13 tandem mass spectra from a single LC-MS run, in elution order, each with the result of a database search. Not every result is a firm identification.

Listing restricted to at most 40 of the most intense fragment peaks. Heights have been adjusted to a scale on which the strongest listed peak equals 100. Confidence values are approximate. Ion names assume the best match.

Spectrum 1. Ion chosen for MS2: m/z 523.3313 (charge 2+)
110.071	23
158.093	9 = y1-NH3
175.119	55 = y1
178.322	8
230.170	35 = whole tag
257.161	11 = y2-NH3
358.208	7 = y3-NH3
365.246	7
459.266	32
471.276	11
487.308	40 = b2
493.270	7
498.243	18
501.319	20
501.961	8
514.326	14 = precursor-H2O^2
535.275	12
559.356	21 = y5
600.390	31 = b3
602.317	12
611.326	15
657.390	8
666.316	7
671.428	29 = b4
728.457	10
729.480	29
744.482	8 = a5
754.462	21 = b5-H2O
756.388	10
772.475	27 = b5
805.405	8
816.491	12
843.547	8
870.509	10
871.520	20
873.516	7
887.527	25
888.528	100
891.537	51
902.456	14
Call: K[+229.1629]ELATVR
Estimated confidence: toss-up
Not ruled out: [+229.1629]-KELATVR, long shot
Localization is not certain.
Precursor neutral mass: 1044.648 Da

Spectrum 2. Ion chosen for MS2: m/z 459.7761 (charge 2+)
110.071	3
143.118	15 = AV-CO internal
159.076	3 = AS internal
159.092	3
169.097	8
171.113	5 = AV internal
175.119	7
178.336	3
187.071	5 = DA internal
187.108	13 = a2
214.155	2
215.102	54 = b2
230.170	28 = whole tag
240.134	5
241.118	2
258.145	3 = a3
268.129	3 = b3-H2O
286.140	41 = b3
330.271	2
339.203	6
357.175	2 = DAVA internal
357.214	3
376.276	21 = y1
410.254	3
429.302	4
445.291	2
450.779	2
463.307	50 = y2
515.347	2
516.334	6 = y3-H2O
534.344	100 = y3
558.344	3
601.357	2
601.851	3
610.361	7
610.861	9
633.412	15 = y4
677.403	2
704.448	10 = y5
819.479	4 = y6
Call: VDAVASK[+229.1629]
Estimated confidence: near certain
Not ruled out: -
PTMs: a TMT 6/10/11-plex tag on K7
Chemical formula: C37[13C]4H72N9[15N]O13
Intensity explained: 82%
Cleavages seen: 6 of 6
Precursor neutral mass: 917.538 Da
Residues whose order the peaks leave open: none

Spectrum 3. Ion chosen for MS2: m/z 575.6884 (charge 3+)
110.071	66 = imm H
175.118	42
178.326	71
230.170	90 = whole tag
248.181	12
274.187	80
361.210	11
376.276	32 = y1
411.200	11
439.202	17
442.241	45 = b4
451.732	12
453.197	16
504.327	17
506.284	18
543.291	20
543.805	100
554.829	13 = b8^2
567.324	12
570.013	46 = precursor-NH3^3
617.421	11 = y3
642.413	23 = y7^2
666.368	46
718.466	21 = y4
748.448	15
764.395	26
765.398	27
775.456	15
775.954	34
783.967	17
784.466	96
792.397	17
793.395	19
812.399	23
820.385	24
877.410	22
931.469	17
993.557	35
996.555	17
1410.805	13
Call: RLGDK[+229.1629]HATLQK[+229.1629]
Estimated confidence: likely
Not ruled out: -
Precursor neutral mass: 1724.043 Da

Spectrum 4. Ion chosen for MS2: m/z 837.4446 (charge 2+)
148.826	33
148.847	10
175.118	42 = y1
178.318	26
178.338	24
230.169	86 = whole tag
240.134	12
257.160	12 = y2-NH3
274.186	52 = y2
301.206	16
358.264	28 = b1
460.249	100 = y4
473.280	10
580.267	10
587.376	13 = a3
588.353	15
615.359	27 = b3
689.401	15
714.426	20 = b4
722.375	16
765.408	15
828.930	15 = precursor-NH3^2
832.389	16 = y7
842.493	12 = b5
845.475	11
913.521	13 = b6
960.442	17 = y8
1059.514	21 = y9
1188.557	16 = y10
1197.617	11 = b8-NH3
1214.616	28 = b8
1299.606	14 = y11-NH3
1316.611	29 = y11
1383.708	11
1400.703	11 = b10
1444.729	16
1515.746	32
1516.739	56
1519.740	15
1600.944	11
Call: [+229.1629]-KQEVQAWDGEVR
Estimated confidence: very likely
Not ruled out: K[+229.1629]QEVQAWDGEVR, long shot
Localization is not certain.
PTMs: a TMT 6/10/11-plex tag on the N-terminus
Chemical formula: C70[13C]4H117N20[15N]O23
Intensity explained: 62%
Cleavages seen: 9 of 11
Protein: Ubiquitin carboxyl-terminal hydrolase 5 (USP5, P45974)
Protein positions: 163-174
Precursor neutral mass: 1672.875 Da
Residues whose order the peaks leave open: W7-D8, G9-E10

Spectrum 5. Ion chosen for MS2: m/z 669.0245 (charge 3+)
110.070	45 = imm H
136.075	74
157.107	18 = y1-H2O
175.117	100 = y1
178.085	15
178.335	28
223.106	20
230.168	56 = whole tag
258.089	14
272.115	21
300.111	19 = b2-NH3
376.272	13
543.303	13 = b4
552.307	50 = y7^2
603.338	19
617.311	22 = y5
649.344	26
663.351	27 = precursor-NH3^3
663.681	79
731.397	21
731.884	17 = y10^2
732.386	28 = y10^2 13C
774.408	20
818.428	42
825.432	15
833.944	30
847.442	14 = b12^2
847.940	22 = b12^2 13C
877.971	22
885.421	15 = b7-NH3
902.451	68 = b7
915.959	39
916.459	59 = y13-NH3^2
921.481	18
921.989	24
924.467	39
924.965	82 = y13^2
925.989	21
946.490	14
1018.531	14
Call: RC[+57.0215]ILPFDK[+229.1629]ETGFHR
Estimated confidence: likely
Not ruled out: -
Precursor neutral mass: 2004.052 Da

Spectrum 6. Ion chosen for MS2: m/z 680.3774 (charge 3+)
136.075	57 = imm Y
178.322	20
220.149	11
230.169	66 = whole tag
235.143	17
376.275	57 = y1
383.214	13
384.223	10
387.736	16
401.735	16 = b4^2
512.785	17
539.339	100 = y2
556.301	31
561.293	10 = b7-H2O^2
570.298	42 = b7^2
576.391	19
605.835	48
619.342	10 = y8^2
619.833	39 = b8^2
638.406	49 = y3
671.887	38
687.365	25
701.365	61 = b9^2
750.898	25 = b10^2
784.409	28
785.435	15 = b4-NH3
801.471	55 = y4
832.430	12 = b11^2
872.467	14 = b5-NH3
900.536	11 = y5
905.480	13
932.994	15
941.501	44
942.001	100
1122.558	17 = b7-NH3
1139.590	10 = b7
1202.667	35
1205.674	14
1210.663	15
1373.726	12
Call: [+229.1629]-SRK[+72.0211]ESYSVYVYK[+229.1629]
Estimated confidence: likely
Not ruled out: -
Precursor neutral mass: 2038.110 Da

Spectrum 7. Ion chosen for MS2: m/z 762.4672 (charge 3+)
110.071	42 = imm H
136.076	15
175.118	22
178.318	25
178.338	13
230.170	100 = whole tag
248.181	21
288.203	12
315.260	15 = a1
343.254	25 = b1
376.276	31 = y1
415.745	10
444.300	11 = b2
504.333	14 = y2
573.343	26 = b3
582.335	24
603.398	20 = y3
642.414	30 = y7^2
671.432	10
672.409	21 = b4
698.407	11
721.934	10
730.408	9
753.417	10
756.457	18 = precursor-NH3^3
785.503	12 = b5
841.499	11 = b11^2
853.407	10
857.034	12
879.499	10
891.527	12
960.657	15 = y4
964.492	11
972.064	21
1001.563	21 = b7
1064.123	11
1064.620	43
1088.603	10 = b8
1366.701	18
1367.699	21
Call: [+229.1629]-LTEVLTDSHVK[+229.1629]VQK[+229.1629] as its M+1 isotope
Estimated confidence: near certain
Not ruled out: -
PTMs: a TMT 6/10/11-plex tag on the N-terminus, a TMT 6/10/11-plex tag on K11 and a TMT 6/10/11-plex tag on K14
Chemical formula: C94[13C]12H181N22[15N]3O29
Intensity explained: 54%
Cleavages seen: 11 of 13
Protein: Stalled ribosome sensor GCN1 (GCN1, Q92616)
Protein positions: 1543-1556
Precursor neutral mass: 2284.380 Da (M+1 peak)
Residues whose order the peaks leave open: T6-D7, H9-V10

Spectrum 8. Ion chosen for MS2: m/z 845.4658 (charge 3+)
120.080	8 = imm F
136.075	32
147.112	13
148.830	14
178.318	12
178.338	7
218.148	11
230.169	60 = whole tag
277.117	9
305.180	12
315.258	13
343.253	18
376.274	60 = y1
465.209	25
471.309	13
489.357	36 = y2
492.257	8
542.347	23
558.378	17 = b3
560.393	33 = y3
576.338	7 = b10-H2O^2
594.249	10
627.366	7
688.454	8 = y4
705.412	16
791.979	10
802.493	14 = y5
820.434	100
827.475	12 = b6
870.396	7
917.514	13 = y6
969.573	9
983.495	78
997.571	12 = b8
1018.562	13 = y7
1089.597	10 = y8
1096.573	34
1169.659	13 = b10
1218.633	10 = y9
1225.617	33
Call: TVK[+229.1629]GPDGLTAFEATDNQAIK[+229.1629]
Estimated confidence: near certain
Not ruled out: -
PTMs: a TMT 6/10/11-plex tag on K3 and a TMT 6/10/11-plex tag on K20
Chemical formula: C106[13C]8H186N26[15N]2O36
Intensity explained: 39%
Cleavages seen: 13 of 19
Protein: Myotrophin (MTPN, P58546)
Protein positions: 95-114
Precursor neutral mass: 2533.376 Da
Residues whose order the peaks leave open: T1-K3, G4-D6, G7-L8, T9-A10

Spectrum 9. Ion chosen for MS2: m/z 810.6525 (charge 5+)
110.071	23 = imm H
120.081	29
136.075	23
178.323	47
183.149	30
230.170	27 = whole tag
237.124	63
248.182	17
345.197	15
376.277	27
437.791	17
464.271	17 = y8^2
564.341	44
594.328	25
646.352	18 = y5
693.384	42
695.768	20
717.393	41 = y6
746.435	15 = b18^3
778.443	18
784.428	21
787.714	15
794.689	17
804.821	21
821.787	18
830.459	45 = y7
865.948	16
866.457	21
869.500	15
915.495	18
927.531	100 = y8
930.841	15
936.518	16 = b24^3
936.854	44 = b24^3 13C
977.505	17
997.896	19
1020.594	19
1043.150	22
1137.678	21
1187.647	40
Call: [+229.1629]-SSSSLLASPGHISVK[+229.1629]EPTPSIASDISLPIATQELR as its M+2 isotope
Estimated confidence: toss-up
Not ruled out: -
Precursor neutral mass: 4048.226 Da (M+2 peak)

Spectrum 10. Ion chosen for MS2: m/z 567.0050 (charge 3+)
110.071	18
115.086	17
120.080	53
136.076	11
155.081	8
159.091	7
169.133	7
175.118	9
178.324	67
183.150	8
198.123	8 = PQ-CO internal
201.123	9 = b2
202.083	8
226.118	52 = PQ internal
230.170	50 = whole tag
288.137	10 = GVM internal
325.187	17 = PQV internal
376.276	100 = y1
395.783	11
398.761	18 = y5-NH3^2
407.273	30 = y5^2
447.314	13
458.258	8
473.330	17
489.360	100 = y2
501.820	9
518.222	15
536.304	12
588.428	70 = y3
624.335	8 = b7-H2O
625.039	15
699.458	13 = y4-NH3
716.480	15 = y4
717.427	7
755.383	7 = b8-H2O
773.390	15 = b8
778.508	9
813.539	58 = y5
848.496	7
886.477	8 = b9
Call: LSDGIGVMLPQVLK[+229.1629]
Estimated confidence: near certain
Not ruled out: -
PTMs: a TMT 6/10/11-plex tag on K14
Chemical formula: C74[13C]4H136N17[15N]O21S
Intensity explained: 64%
Cleavages seen: 7 of 13
Protein: DNA mismatch repair protein Msh6 (MSH6, P52701)
Protein positions: 647-660
Precursor neutral mass: 1697.993 Da
Residues whose order the peaks leave open: L1-S2, D3-M8

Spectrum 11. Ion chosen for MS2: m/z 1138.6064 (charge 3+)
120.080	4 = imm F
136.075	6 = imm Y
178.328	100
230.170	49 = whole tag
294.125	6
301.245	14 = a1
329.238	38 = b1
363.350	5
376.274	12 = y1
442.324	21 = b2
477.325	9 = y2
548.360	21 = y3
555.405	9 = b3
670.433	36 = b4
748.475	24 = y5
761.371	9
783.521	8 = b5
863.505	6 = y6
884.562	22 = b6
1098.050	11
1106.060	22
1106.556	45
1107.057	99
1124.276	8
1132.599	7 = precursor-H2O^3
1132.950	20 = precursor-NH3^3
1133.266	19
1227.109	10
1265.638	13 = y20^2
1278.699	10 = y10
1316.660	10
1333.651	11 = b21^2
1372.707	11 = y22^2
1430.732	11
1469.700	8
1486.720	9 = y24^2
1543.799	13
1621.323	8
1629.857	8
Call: [+229.1629]-VILDLTPNYRGEN[+0.9840]SWFSTQVDTVATK[+229.1629]
Estimated confidence: toss-up
Not ruled out: [+229.1629]-VILDLTPN[+0.9840]YRGENSWFSTQVDTVATK[+229.1629], long shot; [+229.1629]-VILDLTPNYRGENSWFSTQVDTVATK[+229.1629] as its M+1 isotope, long shot
Precursor neutral mass: 3412.797 Da

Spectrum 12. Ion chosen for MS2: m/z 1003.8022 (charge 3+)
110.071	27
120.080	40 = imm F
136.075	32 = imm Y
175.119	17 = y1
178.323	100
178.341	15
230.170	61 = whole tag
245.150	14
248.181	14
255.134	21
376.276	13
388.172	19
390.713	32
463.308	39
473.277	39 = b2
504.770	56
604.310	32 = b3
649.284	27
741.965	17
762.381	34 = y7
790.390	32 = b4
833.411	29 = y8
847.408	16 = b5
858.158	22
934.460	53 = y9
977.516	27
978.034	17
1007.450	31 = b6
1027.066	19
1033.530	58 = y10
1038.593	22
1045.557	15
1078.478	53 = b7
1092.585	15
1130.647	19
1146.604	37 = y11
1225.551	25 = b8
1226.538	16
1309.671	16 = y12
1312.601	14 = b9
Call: [+229.1629]-GWMWGC[+57.0215]AFSGDSQYIVTASSDNLAR as its M+1 isotope
Estimated confidence: near certain
Not ruled out: -
PTMs: a TMT 6/10/11-plex tag on the N-terminus and carbamidomethylation on C6
Chemical formula: C129[13C]4H195N34[15N]O41S2
Intensity explained: 52%
Cleavages seen: 15 of 24
Protein: Target of rapamycin complex subunit LST8 (MLST8, Q9BVC4)
Protein positions: 271-295
Precursor neutral mass: 3008.385 Da (M+1 peak)
Residues whose order the peaks leave open: G1-W2, G10-Q13, S19-A24

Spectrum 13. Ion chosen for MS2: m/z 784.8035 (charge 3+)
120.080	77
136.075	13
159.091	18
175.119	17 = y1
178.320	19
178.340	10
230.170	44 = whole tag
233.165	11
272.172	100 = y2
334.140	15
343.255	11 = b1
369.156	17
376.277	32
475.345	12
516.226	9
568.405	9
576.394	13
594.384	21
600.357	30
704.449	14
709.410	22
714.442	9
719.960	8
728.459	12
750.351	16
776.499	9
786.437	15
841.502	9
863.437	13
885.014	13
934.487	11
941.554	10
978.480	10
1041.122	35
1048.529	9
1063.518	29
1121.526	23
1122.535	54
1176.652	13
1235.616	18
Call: [+229.1629]-LIEGLPEK[+229.1629]VLSLVDDPR as its M+1 isotope
Estimated confidence: long shot
Not ruled out: -
Precursor neutral mass: 2351.389 Da (M+1 peak)

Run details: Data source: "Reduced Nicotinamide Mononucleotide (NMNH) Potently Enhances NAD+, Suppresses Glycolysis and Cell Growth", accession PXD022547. This one is from Homo sapiens. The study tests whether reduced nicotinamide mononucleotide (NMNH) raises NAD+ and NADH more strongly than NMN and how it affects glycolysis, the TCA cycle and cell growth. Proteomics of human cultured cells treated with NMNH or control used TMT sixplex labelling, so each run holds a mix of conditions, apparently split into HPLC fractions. The peptides come from proteins digested with trypsin. Instrument: Orbitrap Fusion Lumos (fragmentation by HCD).